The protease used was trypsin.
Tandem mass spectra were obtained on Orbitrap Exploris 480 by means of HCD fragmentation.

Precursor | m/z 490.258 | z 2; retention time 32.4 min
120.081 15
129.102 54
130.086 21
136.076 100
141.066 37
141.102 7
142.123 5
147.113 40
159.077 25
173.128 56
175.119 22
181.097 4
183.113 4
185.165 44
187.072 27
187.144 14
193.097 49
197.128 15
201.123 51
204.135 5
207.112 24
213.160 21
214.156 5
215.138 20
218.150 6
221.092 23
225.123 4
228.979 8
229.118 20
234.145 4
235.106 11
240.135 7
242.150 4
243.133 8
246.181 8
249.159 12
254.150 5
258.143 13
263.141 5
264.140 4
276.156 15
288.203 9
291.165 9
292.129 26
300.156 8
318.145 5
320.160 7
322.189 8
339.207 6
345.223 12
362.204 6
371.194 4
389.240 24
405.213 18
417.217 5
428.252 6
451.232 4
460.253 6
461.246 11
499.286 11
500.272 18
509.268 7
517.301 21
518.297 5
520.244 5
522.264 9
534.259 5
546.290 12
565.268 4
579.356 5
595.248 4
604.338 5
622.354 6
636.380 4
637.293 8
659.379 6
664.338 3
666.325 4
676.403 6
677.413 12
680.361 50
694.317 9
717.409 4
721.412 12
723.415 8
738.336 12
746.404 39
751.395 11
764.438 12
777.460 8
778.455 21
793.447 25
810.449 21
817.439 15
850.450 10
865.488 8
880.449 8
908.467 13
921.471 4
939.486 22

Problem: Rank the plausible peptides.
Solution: {"ADLYQIEK": 0.99}

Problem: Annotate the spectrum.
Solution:
mz,ion
129.102,y1-H2O
130.086,y1-NH3
136.076,imm. Y
147.113,y1
159.077,a2
187.072,b2
258.143,y2-H2O
276.156,y2
300.156,b3
371.194,int QIE
389.240,y3
405.213,int LYQ
499.286,y4-H2O
500.272,y4-NH3
517.301,y4
518.297,int LYQI
520.244,int DLYQ
534.259,int YQIE
680.361,y5
793.447,y6
908.467,y7
Likely co-fragmented peptide: GYVIVESSGPHVVK/3 at m/z 490.94, with b2 221.092, y2 246.181, b3 320.160, y6 636.380, y7 723.415, y8 810.449, y9 939.486